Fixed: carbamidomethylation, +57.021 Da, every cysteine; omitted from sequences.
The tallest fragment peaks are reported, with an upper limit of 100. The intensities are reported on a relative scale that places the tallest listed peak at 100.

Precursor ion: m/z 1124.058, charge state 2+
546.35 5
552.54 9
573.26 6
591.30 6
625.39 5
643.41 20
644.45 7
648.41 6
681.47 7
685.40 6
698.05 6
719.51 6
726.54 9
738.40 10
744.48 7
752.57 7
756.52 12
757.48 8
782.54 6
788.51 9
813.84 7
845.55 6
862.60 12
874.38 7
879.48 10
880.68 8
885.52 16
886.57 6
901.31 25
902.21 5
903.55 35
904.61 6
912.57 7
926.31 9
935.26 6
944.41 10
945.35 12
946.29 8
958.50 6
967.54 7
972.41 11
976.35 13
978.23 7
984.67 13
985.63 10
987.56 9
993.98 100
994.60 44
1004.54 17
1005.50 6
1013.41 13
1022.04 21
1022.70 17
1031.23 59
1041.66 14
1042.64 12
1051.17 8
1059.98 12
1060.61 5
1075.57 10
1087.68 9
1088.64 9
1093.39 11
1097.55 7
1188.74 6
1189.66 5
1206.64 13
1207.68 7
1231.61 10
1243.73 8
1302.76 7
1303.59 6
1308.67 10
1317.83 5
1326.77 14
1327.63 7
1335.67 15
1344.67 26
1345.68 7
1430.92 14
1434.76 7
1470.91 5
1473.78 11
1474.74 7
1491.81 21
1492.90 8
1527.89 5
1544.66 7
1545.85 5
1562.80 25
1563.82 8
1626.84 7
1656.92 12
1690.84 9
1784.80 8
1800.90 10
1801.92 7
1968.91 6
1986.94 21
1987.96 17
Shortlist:
* ADSSPVKAGVETTTPSKQSN(deam)NK (95%)
Mods: deamidation on N20
Elemental formula: C92H155N27O38
Calculated monoisotopic mass: 2246.1026 Da
Bond coverage: 13 of 21
Order not fixed by the main ion series: A1-D2, S3-V6, P15-S16, S19-N20, N21-K22
Peak assignments:
993.98,b20(2+)
1031.23,y20(2+)
903.55,y8
1344.67,b14
1562.80,y15
1491.81,y14
1022.04,y20-H2O(2+)
1986.94,b20
1004.54,y9
1987.96,b20 iso1
885.52,y8-H2O
1335.67,y12
1041.66,b11
1326.77,b14-H2O
1206.64,y11
1656.92,b17
756.52,b8
1042.64,b11 iso1
1473.78,y14-H2O
738.40,b8-H2O
1690.84,y16
987.56,y9-NH3 or y19(2+)
1087.68,y10-H2O
788.51,y7-H2O
1243.73,b13
757.48,b8 iso1
1492.90,y14 iso1
1563.82,y15 iso1
1784.80,b18
1207.68,y11 iso1
1434.76,y13
912.57,b10
1345.68,b14 iso1
904.61,y8 iso1
685.40,b7
1005.50,y9 iso1
719.51,y6
573.26,y5-H2O
1188.74,y11-H2O
886.57,y8-H2O iso1
1968.91,b20-H2O
591.30,y5

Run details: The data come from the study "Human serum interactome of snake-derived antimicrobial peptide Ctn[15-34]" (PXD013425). Species of origin: Homo sapiens. The proteins were cleaved with trypsin. Mass spectrometer LTQ Orbitrap Velos, fragmentation CID. The fragment scans are low resolution (about ±0.5 m/z).